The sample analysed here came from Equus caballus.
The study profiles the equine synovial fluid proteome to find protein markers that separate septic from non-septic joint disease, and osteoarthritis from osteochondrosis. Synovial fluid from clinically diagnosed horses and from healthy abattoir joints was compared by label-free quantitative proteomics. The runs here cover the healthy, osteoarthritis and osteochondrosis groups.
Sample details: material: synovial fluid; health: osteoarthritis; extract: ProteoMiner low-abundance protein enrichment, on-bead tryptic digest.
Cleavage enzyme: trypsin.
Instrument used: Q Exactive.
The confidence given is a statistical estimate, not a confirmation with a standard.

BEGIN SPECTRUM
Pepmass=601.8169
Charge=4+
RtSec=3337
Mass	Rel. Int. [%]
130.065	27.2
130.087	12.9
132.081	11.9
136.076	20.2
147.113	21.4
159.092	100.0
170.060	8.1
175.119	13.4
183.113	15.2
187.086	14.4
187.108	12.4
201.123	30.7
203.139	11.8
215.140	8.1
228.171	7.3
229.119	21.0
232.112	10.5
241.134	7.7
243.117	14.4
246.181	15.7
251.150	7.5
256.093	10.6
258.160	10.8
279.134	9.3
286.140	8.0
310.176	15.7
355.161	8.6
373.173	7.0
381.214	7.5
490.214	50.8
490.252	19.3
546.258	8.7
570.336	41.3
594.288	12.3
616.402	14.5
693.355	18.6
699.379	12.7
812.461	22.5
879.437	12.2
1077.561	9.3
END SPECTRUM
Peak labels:
  130.087 y1-NH3
  147.113 y1
  159.092 Imm-W
  201.123 a2
  228.171 y2-H2O
  229.119 b2
  246.181 y2
  286.140 internal VAD
  310.176 b3-H2O
  373.173 internal VADS
  381.214 b4-H2O
  616.402 y6
  1077.561 y10
Plausible peptides:
1. EVVADSVWVDVKDSC(cam)VGTLVVK 60%
Measured neutral mass: 2403.238 Da